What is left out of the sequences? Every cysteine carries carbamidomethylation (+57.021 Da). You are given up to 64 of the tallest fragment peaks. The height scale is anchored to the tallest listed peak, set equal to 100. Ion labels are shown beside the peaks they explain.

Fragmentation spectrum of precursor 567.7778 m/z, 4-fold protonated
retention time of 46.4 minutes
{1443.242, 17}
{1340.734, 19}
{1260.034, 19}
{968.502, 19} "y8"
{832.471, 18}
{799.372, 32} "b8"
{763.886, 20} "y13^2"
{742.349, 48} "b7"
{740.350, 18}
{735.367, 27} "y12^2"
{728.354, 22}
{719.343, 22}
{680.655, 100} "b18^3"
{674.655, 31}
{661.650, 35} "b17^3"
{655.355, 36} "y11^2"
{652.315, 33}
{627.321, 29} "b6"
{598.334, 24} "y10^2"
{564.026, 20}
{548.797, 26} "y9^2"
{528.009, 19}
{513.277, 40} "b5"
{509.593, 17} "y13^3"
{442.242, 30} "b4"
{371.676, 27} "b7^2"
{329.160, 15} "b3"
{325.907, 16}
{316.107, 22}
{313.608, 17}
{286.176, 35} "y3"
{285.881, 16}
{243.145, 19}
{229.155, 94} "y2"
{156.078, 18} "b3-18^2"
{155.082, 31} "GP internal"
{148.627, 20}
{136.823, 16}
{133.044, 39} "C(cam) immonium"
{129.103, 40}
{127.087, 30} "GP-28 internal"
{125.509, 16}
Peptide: DGRLANDGCNVKYRPEHGPL [secure, 99%]
Mods: only the fixed ones
Molecular formula: C95H150N32O31S
Theoretical neutral mass: 2267.0865 Da
Precursor mass error: -2.0 ppm
Intensity explained: 65%
Backbone bonds with an ion: 12 of 19
From protein: Large ribosomal subunit protein uL16 (LOC113504531, A0A7E5WQP8)

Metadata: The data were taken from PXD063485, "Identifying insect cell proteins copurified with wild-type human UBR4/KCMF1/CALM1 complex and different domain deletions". The sample originates from Trichoplusia ni. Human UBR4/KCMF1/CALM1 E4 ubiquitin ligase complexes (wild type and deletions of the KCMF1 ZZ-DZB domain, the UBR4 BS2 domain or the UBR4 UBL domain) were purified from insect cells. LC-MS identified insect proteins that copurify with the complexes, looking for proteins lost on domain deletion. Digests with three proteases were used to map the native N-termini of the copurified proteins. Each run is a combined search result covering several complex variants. Recorded for this sample: strain: High Five cells; material: purified recombinant human UBR4/KCMF1/CALM1 complex with copurified insect proteins; extract: HisTrap affinity and size-exclusion purification. Protein digestion was performed with Asp-N. Run on Orbitrap Exploris 480, fragmented with HCD.